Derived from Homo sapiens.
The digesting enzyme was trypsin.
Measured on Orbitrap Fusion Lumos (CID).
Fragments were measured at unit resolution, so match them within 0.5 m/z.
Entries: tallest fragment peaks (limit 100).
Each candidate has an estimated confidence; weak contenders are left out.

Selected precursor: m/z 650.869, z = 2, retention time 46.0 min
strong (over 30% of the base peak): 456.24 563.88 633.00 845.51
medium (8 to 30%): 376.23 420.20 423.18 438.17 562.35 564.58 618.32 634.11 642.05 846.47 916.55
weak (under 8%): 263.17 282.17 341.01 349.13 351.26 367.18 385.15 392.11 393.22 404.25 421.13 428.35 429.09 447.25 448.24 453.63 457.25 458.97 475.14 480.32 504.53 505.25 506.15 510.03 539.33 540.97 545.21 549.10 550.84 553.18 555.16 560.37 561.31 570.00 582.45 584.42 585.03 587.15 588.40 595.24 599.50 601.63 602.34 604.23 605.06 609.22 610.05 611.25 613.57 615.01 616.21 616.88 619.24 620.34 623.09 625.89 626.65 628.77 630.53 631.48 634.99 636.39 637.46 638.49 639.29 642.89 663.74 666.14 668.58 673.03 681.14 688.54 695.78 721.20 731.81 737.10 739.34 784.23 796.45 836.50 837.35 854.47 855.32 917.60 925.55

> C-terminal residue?
Lysine [K].

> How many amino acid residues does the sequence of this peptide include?
It contains 11 residues.

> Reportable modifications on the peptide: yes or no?
The answer is yes: a TMT 6/10/11-plex tag on K11.

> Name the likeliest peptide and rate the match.
  SSPLAPVSGEK[TMT6plex] [almost certain]

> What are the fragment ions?
y1 = 376.23; y2 = 505.25; y3 = 562.35; y6 = 845.51; y6++ = 423.18; y7 = 916.55; y9++ = 563.88; b4 = 385.15; b5 = 456.24; b8 = 739.34; b9 = 796.45; b10 = 925.55; b4-H2O = 367.18; b5-H2O = 438.17; precursor-H2O++ = 642.05; b5 isotope = 457.25; y6 isotope = 846.47; y7 isotope = 917.60

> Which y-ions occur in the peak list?
y1, y2, y3, y6, y7 and y9.

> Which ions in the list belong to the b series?
b4, b5, b8, b9 and b10.